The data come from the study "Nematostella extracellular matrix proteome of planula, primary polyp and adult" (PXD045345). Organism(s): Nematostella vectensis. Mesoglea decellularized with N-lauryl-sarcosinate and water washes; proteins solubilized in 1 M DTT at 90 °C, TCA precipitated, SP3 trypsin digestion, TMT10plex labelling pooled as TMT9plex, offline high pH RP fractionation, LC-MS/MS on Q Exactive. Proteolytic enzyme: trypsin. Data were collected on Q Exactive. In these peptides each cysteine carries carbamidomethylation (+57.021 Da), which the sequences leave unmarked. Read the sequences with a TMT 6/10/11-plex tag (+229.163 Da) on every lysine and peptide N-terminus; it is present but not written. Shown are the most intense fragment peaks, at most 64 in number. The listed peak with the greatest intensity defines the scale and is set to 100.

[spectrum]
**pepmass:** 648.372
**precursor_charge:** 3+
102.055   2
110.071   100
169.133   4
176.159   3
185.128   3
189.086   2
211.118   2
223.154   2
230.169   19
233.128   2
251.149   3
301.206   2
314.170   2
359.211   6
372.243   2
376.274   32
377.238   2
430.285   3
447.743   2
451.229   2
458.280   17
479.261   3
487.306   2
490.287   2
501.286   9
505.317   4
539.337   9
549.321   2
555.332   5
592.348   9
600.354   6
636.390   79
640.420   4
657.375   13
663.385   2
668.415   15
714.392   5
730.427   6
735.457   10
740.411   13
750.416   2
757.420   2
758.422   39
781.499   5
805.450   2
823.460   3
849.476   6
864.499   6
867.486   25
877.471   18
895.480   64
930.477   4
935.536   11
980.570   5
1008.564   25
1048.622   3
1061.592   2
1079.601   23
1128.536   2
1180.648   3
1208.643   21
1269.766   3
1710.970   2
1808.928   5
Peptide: AAEVGTHLAEVPYK
Reliability: very strong, 99%
Modifications: only the fixed ones
Share of listed intensity explained: 81%
Bonds covered: 13 of 13
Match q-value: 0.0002
Observed mass: 1942.094 Da
Stretches of unproven order: none
Peak identities:
m/z 376.274: y1
m/z 539.337: y2
m/z 636.390: y3
m/z 735.457: y4
m/z 864.499: y5
m/z 935.536: y6
m/z 1048.622: y7
m/z 301.206: b1
m/z 372.243: b2
m/z 501.286: b3
m/z 600.354: b4
m/z 657.375: b5
m/z 758.422: b6
m/z 895.480: b7
m/z 1008.564: b8
m/z 1079.601: b9
m/z 1208.643: b10
m/z 740.411: b6-H2O
m/z 877.471: b7-H2O
m/z 1061.592: b9-H2O
m/z 730.427: a6
m/z 867.486: a7
m/z 980.570: a8
m/z 1180.648: a10
m/z 185.128: int(LA)
m/z 223.154: int(HL-CO)
m/z 251.149: int(HL)
m/z 314.170: int(LAE)
m/z 451.229: int(HLAE)
m/z 102.055: immonium E
m/z 110.071: immonium H
m/z 230.169: whole tag